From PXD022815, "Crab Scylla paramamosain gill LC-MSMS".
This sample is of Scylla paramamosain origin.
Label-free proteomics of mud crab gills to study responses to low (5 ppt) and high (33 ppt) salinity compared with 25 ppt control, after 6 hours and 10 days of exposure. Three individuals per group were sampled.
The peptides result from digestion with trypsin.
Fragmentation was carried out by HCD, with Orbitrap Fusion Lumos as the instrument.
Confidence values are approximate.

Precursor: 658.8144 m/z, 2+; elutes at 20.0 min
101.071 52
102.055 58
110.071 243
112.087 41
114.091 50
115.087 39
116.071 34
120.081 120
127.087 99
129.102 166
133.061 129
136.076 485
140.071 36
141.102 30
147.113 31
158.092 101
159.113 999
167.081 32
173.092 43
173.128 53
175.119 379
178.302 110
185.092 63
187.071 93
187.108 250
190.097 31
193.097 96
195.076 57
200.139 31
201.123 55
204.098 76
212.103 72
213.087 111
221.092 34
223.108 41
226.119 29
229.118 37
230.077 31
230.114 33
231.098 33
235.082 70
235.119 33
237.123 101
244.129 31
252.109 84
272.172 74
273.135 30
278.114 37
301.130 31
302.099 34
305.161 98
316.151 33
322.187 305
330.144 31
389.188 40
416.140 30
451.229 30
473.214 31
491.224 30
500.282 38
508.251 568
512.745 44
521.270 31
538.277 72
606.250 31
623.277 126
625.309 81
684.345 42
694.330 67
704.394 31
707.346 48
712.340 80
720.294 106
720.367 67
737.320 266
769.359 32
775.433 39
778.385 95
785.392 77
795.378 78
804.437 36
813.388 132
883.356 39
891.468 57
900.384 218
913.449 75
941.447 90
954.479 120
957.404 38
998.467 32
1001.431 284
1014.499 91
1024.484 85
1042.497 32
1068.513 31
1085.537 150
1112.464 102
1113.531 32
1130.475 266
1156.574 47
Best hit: RFSFSSTQTAAN
Estimated confidence: 90%
Formula: C56H85N17O20; Theoretical neutral mass: 1315.6157 Da; Mass error: -1.1 ppm; Matched intensity: 18%; Bond coverage: 8 of 11; Source protein: N-myc downstream regulated (O3P69_004730, A0AAW0UAY8); Protein positions: 335-346; Protein's organism: Scylla paramamosain; Precursor neutral mass: 1315.614 Da
Matched peaks:
imm Q: 101.071
imm R-NH3: 112.087
imm F: 120.081
y1: 133.061
y2-NH3: 187.071
y2: 204.098
b9-H2O²⁺: 512.745
b4: 538.277
b5: 625.309
a6: 684.345
b6-H2O: 694.330
b6: 712.340
a7: 785.392
b7-H2O: 795.378
b7: 813.388
a8: 913.449
b8: 941.447
a9: 1014.499
b9-H2O: 1024.484
b9: 1042.497
a10: 1085.537
b10: 1113.531
Likely co-fragmented peptide: SVETYNDGEFR (2+, m/z 658.79): y1 175.119, b2 187.108, b3 316.151, y2 322.187, y3 451.229, y4 508.251, y5 623.277, y6 737.320, y7 900.384, y8 1001.431, y9 1130.475